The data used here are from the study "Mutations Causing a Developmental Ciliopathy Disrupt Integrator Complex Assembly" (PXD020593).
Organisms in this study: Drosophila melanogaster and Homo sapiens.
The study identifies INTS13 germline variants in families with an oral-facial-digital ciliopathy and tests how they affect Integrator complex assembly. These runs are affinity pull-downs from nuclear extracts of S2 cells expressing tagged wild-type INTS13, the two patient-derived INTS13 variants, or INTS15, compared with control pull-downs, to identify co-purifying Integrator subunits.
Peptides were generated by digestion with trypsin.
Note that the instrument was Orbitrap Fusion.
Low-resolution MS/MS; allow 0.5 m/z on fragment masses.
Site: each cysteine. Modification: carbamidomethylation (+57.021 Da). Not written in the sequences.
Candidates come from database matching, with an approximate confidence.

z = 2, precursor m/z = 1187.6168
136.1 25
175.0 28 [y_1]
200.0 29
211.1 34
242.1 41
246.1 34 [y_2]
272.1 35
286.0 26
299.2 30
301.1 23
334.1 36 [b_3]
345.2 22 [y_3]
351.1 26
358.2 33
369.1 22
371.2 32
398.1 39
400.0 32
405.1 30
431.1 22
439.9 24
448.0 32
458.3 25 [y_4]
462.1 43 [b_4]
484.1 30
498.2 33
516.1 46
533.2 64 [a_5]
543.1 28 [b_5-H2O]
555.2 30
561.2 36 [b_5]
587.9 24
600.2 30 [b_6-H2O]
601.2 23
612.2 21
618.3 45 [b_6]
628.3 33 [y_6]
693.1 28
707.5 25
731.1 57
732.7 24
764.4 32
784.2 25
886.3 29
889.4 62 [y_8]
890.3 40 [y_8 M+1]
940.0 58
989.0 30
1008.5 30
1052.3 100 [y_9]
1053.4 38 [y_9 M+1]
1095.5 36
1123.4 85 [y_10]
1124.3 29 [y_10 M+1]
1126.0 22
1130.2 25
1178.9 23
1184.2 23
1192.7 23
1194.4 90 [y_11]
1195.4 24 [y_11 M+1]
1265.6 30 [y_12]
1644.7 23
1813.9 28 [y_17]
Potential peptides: {"YGIQVGLTNYAAAYCTGLLVAR": "near certain"}
Modified residues: only the fixed ones
Chemical formula: C107H168N28O31S
Calculated mass: 2373.2151 Da
Error: +1.7 ppm
Cleavages seen: 14 of 21
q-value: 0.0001